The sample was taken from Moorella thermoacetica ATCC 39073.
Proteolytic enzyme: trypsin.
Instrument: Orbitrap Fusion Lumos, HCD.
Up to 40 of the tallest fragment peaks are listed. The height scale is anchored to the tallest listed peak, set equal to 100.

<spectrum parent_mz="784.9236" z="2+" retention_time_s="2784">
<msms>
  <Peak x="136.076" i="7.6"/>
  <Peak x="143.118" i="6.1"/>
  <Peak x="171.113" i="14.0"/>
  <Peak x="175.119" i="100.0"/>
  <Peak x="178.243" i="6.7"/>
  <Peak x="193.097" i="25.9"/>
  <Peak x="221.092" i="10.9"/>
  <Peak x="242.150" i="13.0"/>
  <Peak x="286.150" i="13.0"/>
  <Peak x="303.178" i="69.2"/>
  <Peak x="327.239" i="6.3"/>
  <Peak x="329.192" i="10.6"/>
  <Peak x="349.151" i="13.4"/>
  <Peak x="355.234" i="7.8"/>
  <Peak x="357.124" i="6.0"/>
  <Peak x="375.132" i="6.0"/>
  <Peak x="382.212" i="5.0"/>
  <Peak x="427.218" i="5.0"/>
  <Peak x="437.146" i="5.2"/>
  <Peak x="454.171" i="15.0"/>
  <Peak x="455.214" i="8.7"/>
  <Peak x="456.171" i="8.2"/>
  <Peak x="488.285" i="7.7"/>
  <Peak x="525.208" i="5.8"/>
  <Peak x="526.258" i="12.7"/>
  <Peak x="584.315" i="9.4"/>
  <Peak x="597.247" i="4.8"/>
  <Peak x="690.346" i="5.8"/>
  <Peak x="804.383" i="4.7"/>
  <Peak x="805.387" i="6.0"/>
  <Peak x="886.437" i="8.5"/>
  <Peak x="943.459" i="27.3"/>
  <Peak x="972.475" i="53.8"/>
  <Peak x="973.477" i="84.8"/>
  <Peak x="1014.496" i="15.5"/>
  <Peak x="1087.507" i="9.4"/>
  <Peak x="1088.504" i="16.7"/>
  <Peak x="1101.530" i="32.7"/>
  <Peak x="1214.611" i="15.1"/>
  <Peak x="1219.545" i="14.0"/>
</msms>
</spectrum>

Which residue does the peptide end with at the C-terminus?
Arginine, symbol R.

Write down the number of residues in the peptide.
Length: 18 residues.

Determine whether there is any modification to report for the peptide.
No, none.

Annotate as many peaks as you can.
| m/z | ion |
|---|---|
| 175.119 | y(1) +R |
| 329.192 | y(3) +PG |
| 584.315 | y(6) +PGT |
| 886.437 | y(10) |
| 943.459 | y(11) +G |
| 1014.496 | y(12) +A |
| 1101.530 | y(13) +S |
| 1214.611 | y(14) +L |
| 242.150 | b(3) +AGI |
| 355.234 | b(4) +I |
| 327.239 | a(4) |

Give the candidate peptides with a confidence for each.
AGIILSAGGGTSPGTPGR (confident, 99%)
Probable second peptide in the scan: GYQMDPANSDEALR (2+, m/z 783.84): b(2) 221.092, b(3) 349.151, y(4) 488.285, y(6) 690.346, y(7) 804.383, y(9) 972.475, y(10) 1087.507